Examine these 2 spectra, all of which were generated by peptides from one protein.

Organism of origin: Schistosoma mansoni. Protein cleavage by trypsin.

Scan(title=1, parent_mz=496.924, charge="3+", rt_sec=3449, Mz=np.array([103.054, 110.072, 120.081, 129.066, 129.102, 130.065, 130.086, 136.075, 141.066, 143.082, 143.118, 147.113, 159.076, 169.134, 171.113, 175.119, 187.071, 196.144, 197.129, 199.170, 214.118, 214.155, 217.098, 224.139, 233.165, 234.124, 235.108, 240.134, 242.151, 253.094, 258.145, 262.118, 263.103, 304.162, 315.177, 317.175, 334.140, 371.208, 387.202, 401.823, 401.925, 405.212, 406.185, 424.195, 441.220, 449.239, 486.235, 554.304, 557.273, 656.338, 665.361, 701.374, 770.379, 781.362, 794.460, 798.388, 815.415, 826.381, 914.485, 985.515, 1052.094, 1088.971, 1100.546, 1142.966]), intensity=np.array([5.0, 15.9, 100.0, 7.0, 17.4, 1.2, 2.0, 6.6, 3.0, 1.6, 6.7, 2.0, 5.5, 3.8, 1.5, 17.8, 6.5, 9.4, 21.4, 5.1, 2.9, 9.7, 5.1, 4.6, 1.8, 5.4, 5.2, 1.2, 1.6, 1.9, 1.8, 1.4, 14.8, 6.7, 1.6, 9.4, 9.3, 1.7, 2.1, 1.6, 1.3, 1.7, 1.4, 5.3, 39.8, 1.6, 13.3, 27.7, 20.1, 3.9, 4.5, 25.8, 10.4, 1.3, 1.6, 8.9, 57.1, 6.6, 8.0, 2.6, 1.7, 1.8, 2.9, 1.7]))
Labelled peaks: [(175.119, "y1 +R"), (304.162, "y2 +E"), (441.220, "y3 +H"), (554.304, "y4 +I"), (701.374, "y5 +F"), (815.415, "y6 +N"), (914.485, "y7 +V"), (985.515, "y8 +A"), (1100.546, "y9 +D"), (242.151, "b2 +QL"), (424.195, "y3-NH3"), (798.388, "y6-NH3"), (224.139, "b2-H2O"), (371.208, "b3-H2O"), (486.235, "b4-H2O"), (557.273, "b5-H2O"), (656.338, "b6-H2O"), (770.379, "b7-H2O"), (214.155, "a2"), (143.118, "AV-CO internal"), (159.076, "DA-CO internal"), (171.113, "AV internal"), (187.071, "DA internal"), (214.118, "VN internal"), (234.124, "NF-CO internal"), (235.108, "FD-CO internal"), (262.118, "NF internal"), (263.103, "FD internal"), (334.140, "FDA internal"), (110.072, "imm H"), (120.081, "imm F")]
Proposed peptide: QLFDAVNFIHER
Posterior probability: 99%

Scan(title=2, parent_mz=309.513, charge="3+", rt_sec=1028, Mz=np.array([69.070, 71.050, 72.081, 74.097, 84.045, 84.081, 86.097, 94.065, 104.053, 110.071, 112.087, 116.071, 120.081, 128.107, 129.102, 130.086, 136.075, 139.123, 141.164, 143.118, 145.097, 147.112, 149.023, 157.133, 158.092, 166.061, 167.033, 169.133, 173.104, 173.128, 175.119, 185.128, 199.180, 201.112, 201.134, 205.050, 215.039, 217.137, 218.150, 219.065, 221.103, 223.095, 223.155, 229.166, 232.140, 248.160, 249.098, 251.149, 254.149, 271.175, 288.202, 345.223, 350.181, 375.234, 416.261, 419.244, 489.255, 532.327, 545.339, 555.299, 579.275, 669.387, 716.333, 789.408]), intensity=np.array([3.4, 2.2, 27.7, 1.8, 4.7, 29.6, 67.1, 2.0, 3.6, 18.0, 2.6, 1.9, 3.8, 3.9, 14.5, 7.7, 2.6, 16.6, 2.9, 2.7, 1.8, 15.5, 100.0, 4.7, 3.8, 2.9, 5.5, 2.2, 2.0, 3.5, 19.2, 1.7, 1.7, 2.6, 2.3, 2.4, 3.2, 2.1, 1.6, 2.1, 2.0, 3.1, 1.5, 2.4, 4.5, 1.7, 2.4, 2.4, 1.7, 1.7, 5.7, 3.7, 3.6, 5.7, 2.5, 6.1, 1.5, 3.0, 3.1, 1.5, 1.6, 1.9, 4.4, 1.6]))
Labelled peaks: [(175.119, "y1 +R"), (288.202, "y2 +L"), (419.244, "y3 +M"), (532.327, "y4 +L"), (669.387, "y5 +H"), (158.092, "y1-NH3"), (271.175, "y2-NH3"), (84.045, "imm E-H2O"), (84.081, "imm K-NH3"), (86.097, "imm L/I"), (104.053, "imm M"), (110.071, "imm H"), (112.087, "imm R-NH3")]
Proposed peptide: KEHLMLR
Posterior probability: 99%

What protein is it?
phosphorylase kinase (G4V683).

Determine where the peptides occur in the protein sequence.
QLFDAVNFIHER (134-145), KEHLMLR (235-241).

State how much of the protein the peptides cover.
Out of 426 residues, 19; that is 4%.